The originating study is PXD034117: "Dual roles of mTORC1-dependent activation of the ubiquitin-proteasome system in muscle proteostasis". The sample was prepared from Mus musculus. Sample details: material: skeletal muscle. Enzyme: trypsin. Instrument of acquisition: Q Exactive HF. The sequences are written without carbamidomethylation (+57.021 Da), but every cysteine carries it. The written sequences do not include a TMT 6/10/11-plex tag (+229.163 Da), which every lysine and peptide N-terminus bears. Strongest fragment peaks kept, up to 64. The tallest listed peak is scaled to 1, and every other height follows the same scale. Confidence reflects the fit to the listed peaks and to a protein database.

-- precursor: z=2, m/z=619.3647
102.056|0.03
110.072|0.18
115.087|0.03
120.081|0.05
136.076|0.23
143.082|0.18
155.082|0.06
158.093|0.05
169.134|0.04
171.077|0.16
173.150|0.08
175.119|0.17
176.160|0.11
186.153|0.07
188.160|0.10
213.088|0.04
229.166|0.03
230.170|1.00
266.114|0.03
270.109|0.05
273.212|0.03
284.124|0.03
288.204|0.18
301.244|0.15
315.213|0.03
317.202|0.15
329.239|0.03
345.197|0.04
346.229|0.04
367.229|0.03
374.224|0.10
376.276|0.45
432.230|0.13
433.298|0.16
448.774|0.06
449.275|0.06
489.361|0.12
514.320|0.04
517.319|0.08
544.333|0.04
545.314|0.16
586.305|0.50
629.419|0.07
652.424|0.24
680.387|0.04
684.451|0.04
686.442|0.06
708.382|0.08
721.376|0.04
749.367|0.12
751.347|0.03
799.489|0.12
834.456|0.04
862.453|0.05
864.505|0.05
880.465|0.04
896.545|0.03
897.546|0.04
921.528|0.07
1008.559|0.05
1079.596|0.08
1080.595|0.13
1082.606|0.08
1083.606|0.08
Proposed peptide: SGPDYLK
Certainty: very strong, 99%
PTMs: only the fixed ones
Chemical formula: C51[13C]8H94N10[15N]2O16
Precursor mass error: +2.3 ppm
Intensity explained: 47%
Backbone bonds with an ion: 5 of 6
Protein: Intermembrane lipid transfer protein VPS13C (Vps13c, Q8BX70)
Position in protein: 1908-1914
Order taken from the database: P3-D4
Peak identities:
y1 376.276
y2 489.361
y3 652.424
y5 864.505
y6 921.528
b1 317.202
b2 374.224
b4 586.305
b5 749.367
b6 862.453
a2 346.229
a5 721.376
a6 834.456
internal-GPD 270.109
imm(Y) 136.076
whole tag 230.170